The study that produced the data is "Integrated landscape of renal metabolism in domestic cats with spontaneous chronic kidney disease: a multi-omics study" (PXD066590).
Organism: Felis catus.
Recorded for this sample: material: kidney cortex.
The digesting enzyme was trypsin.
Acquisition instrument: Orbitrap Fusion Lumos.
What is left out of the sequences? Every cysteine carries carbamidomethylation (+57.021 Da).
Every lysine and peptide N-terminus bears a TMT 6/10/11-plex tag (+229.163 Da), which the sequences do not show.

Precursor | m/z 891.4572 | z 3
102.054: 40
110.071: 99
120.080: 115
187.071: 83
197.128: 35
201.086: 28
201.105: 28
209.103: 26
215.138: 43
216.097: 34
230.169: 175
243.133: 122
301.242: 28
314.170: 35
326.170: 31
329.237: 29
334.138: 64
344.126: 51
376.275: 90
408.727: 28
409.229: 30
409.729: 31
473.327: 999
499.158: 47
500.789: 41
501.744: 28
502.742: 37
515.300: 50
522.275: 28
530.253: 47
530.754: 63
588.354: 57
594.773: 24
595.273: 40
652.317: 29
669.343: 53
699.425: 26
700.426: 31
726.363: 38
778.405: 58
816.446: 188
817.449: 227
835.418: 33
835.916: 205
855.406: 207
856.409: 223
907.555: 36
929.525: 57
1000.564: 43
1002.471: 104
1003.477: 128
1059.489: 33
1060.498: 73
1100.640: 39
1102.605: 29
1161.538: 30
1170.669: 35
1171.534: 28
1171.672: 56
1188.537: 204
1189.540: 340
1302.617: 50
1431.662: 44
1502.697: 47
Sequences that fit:
  EYFGEFGEIEAIELPMDPK (0.99)
Modified residues: only the fixed ones
Formula: C118[13C]8H188N22[15N]2O37S
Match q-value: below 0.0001
Residues the ladder does not order: E1-Y2, I9-E13, P15-M16
Matched peaks: immonium E 102.054; immonium F 120.080; int. GE 187.071; int. EA 201.086; int. EI-28 215.138; intact tag 230.169; int. EI 243.133; int. IEA 314.170; int. FGE 334.138; int. PMD 344.126; y1 376.275; y5^2+ 408.727; y2 473.327; b2 522.275; y3 588.354; b3 669.343; b4 726.363; y5 816.446; b5 855.406; b5 iso1 856.409; y6 929.525; b6 1002.471; b6 iso1 1003.477; b7 1059.489; b8 1188.537